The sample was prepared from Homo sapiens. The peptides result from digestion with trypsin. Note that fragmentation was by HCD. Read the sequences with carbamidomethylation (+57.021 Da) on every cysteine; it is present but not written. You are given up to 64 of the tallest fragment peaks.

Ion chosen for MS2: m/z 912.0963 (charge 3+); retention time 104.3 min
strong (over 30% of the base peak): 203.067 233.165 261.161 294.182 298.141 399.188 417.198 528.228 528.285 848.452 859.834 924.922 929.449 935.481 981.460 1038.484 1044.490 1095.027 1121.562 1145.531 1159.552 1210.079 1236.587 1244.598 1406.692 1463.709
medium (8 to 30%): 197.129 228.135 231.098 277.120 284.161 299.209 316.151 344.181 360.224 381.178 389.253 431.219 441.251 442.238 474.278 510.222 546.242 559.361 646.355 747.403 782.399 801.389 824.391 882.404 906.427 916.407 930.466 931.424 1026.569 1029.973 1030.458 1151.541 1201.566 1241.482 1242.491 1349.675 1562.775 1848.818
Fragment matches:
294.18: y2 +FK
441.25: y3 +F
528.29: y4 +S
801.39: y6 +CL
929.45: y7 +Q
1044.49: y8 +D
1145.53: y9 +T
1244.60: y10 +V
1848.82: y15
924.92: y15++
981.46: y16++ +L
1038.48: y17++ +N
1095.03: y18++ +I
1159.55: y19++ +E
1210.08: y20++ +T
203.07: b2 +DS
316.15: b3 +L
417.20: b4 +T
546.24: b5 +E
916.41: y15-NH3++
1029.97: y17-NH3++
1201.57: y20-NH3++
298.14: b3-H2O
399.19: b4-H2O
528.23: b5-H2O
906.43: precursor-NH3+++
228.14: int(IN)
231.10: int(TE)
344.18: int(LTE)
Best candidate: DSLTEINLSDCNKVTDQCLSFFK
Posterior probability: 99%
Lower-ranked matches: none in contention
Monoisotopic mass: 2733.2626 Da
Matched intensity: 52%
Bonds covered: 15 of 22
Taxon: Homo sapiens
Residues the ladder does not order: D1-S2, S9-K13, C18-L19, F22-K23